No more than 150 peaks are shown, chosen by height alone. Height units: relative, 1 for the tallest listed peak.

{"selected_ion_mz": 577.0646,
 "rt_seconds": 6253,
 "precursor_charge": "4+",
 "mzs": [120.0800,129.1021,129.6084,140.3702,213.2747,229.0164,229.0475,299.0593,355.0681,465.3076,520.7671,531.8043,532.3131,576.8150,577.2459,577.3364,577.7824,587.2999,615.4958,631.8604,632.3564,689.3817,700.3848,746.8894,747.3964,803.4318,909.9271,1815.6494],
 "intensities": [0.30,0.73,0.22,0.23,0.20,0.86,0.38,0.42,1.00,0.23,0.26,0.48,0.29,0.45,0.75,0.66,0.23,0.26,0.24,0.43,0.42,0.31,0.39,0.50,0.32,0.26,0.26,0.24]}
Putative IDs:
1) KETDLLLDDSLVSIFGN(deam)RRL (leaning)
Peak identities: 120.0800 (F immonium); 531.8043 (y9++); 587.2999 (b5); 631.8604 (y11++); 632.3564 (y11++ M+1); 689.3817 (y12++); 700.3848 (b6); 746.8894 (y13++); 747.3964 (y13++ M+1); 803.4318 (y14++)

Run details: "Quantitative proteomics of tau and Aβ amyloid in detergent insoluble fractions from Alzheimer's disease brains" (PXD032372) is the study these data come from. The sample derives from Homo sapiens. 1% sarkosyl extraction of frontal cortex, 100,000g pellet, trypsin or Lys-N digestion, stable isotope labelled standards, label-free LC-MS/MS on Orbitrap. Conditions of this sample: material: frontal cortex; clinical group: Alzheimer's disease. Cleaved with Lys-N. Instrument and fragmentation method: Orbitrap Eclipse, HCD.